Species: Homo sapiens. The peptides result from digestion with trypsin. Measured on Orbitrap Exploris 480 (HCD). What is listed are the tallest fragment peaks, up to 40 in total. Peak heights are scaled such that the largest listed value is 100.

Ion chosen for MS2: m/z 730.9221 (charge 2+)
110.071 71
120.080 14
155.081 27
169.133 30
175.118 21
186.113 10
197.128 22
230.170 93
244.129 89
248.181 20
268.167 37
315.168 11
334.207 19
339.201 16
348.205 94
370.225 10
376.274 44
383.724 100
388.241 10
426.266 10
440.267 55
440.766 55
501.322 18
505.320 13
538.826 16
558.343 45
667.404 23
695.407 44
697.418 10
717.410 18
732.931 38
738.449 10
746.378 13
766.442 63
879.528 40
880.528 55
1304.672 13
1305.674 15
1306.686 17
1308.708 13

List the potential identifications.
[+229.1629]-SALGHALPVAAPGA, probability 0.99

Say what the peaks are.
imm(H): 110.071
whole tag: 230.170
y3: 244.129
PVA internal: 268.167
y4: 315.168
PVAA internal: 339.201
b2-H2O: 370.225
b2: 388.241
b7++: 440.267
b7++ 13C: 440.766
b3: 501.322
b4: 558.343
b5: 695.407
a6: 738.449
b6: 766.442
b7: 879.528

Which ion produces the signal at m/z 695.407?
The ion b5 accounts for m/z 695.407: the first 5 residues (SALGH), charge 1+.

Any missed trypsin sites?
It has none.

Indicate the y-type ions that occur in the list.
y3 and y4.